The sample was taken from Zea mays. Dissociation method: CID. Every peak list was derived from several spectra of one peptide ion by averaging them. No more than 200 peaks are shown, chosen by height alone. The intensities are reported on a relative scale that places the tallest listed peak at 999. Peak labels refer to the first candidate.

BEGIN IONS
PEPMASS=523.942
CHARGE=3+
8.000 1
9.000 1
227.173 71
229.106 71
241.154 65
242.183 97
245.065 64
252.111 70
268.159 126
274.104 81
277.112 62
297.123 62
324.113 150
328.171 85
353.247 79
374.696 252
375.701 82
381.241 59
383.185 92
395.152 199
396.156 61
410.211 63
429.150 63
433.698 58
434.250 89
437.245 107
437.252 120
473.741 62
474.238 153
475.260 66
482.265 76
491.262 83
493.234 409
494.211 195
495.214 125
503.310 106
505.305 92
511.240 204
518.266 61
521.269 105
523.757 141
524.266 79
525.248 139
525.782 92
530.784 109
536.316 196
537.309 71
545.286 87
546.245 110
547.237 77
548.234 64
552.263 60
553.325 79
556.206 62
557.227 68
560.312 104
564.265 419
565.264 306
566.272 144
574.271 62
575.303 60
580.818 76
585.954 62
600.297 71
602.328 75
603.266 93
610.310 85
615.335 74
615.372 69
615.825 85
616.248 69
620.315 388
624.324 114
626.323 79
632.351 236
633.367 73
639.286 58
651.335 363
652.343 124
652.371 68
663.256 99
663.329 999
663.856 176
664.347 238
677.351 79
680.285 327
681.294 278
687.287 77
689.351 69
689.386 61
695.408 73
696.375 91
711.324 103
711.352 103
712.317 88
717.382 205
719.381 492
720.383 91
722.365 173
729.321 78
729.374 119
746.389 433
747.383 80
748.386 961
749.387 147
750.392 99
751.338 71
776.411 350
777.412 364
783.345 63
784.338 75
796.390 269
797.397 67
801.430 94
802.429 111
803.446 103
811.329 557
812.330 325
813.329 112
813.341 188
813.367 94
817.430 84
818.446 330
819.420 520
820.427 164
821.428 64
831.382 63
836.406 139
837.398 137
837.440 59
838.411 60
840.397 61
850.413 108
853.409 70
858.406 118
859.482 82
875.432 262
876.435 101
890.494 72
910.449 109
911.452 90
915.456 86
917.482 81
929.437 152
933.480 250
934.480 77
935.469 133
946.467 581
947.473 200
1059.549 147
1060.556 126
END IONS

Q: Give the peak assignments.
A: y4 503.31, y5 +E 632.35, y6 +N 746.39, y7 +E 875.43, y8 +A 946.47, y8++ 473.74, y9 +I 1059.55, y11++ +AV 615.34, y12++ +P 663.86, b5 511.24, b6 +I 624.32, y2-H2O 242.18, y7-NH3 858.41, y8-NH3 929.44, y9-H2O++ 521.27, b3-NH3 324.11, b4-NH3 395.15, b5-H2O 493.23, b5-NH3 494.21, b7-H2O 677.35, PAV internal 268.16, PAVI internal 381.24, DPAV internal 383.19, b4-NH3 isotope 396.16, b5-NH3 isotope 495.21, y12++ isotope 664.35, y6 isotope 747.38, y7 isotope 876.44, y8 isotope 947.47, y9 isotope 1060.56

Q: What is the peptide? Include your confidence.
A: QDPAVIAENEDKLK, probability 99%

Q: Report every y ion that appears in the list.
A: y4, y5, y6, y7, y8, y9, y11 and y12.

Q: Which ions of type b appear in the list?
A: b5 and b6.

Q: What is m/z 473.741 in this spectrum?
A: m/z 473.741 is assigned as y8++, that is, the last 8 residues (AENEDKLK), charge 2+.